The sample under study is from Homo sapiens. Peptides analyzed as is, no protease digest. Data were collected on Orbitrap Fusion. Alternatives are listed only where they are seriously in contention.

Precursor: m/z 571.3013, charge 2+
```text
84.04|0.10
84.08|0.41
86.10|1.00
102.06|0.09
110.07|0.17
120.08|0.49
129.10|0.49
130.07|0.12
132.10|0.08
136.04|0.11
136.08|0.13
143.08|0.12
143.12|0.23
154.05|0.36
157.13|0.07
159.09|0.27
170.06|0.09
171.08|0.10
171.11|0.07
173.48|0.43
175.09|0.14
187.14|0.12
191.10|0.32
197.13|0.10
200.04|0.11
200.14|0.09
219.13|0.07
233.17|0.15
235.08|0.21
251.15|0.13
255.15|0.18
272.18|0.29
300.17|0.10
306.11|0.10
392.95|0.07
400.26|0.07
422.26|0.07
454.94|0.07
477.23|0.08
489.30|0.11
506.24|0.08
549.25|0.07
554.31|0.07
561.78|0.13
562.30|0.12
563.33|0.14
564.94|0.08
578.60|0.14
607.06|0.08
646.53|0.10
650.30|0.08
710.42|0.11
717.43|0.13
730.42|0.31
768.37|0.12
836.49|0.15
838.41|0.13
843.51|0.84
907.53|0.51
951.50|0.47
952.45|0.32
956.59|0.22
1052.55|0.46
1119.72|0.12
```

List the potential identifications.
SM[Oxidation]ASFLKGITA
Estimated probability: 0.99

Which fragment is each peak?
L/I immonium 86.10
y9+ 907.53
F immonium 120.08
b9+ 951.50
b10+ 1052.55
K-NH3 immonium 84.08
y2+ 191.10
b2+ 235.08
y8+ 836.49
b8+ 838.41
precursor-H2O++ 562.30
y5+ 489.30
b3+ 306.11
b2-CH4SO+ 171.08